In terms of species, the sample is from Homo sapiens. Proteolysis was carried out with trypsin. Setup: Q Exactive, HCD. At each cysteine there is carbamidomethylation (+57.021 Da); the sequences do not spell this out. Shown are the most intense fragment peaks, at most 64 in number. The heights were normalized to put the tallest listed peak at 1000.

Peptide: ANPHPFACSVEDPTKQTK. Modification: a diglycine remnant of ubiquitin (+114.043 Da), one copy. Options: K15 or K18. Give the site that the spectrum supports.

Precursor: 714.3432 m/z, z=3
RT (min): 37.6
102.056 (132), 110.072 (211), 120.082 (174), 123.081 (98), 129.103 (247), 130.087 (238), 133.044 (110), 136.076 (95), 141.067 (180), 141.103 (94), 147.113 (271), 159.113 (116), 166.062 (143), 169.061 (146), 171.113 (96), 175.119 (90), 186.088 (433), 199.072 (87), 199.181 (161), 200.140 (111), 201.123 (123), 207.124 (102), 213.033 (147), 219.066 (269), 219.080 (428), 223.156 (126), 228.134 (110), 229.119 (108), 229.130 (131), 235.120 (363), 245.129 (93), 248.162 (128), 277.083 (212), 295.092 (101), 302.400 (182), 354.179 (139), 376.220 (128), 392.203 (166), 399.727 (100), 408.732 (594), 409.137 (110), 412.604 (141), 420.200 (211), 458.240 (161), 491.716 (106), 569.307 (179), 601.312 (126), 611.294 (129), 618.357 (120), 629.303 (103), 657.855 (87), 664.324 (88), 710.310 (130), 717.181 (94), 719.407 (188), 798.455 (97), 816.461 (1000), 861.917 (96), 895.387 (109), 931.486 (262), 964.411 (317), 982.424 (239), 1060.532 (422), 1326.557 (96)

The modification is placed on K15, which gives ANPHPFACSVEDPTK[+114.0429]QTK. Judged by y1 at 147.113, y2 at 248.162 and y3 at 376.220, the fit is to K15 and not to K18.

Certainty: secure, 99%
Peak identities:
816.461 → y6
408.732 → y6(2+)
186.088 → b2
1060.532 → y8
235.120 → int PH
964.411 → b9-H2O
147.113 → y1
931.486 → y7
129.103 → y1-H2O
982.424 → b9
130.087 → y1-NH3
110.072 → Imm-H
420.200 → b4
719.407 → y5
569.307 → int PTK[+114.0429]Q
120.082 → Imm-F
392.203 → a4
169.061 → b2-NH3
102.056 → Imm-E
710.310 → int PHPFAC
376.220 → y3
248.162 → y2
201.123 → int VE-CO
618.357 → y4
133.044 → Imm-C(cam)
895.387 → b8
229.119 → int VE
491.716 → b9(2+)
207.124 → int PH-CO
399.727 → y6-H2O(2+)
798.455 → y6-H2O
245.129 → int PF
664.324 → b6